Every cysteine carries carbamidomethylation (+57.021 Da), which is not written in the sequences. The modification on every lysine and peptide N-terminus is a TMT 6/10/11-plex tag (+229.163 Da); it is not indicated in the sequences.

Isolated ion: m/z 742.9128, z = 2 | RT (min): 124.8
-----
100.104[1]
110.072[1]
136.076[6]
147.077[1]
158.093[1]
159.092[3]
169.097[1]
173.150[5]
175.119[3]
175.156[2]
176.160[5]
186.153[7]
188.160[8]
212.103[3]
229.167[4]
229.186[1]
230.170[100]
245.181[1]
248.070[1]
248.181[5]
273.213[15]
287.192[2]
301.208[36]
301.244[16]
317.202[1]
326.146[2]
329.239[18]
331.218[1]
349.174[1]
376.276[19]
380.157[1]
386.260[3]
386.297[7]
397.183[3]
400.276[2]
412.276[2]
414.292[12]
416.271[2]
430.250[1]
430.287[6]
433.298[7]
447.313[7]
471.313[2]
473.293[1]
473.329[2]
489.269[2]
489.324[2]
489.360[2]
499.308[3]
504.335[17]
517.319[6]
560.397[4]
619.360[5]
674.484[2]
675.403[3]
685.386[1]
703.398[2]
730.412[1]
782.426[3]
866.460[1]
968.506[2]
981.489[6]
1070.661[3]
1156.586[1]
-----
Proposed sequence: VTSWYDAGK 99%
Modified residues: only the fixed ones
Molecular formula: C63[13C]8H107N13[15N]2O19
Matched intensity: 58%
Backbone bonds with an ion: 8 of 8
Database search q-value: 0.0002
From protein: Uncharacterized protein (EMIHUDRAFT_464773, R1DEC6)
Residues: 298-306
Order not shown by the fragments: none
Peak assignments: intact tag 230.17; y1 376.28; b1 329.24; y3 504.34; a1 301.24; y2 433.30; imm(Y) 136.08; b2 430.29; b3 517.32; b6 981.49; y4 619.36; a4 675.40; b3-H2O 499.31; imm(W) 159.09; y5 782.43; b4 703.40; a3 489.32; y2-NH3 416.27; y6 968.51; b2-H2O 412.28; b4-H2O 685.39; y8 1156.59; b5 866.46

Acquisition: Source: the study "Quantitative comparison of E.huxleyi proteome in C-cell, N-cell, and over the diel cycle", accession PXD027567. Biological source: Emiliania huxleyi. Digestion enzyme: trypsin. Instrument: Q Exactive HF, HCD.